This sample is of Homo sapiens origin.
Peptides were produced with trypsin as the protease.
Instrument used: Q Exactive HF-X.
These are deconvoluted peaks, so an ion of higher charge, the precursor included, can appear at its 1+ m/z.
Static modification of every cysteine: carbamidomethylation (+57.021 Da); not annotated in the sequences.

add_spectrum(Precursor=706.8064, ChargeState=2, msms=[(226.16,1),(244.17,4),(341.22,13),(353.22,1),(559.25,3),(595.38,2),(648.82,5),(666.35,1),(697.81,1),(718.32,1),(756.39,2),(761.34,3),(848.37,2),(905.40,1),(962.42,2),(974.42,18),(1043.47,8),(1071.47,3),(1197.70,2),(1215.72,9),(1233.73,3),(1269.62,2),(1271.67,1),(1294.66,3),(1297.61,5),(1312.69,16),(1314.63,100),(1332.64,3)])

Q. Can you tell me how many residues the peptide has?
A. Peptide length = 13 residues.

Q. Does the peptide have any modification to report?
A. Yes. Modification list: phosphorylation on S10.

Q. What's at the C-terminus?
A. It is lysine (K).

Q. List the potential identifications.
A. RASEDTTSGS[Phospho]PPK (confidence 99%)

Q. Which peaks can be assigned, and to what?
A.
- y2, 244.17
- y3, 341.22
- b5, 559.25
- b7, 761.34
- b8, 848.37
- b9, 905.40
- y2-H2O, 226.16
- y8-H3PO4, 756.39
- b10-H3PO4, 974.42
- b11-H3PO4, 1071.47

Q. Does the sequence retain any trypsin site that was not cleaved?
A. The chain stayed uncut after R1, which makes 1.

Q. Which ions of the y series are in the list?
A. y2 and y3.

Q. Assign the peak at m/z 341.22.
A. m/z 341.22 = y3; the last 3 residues (PPK), charge 1+.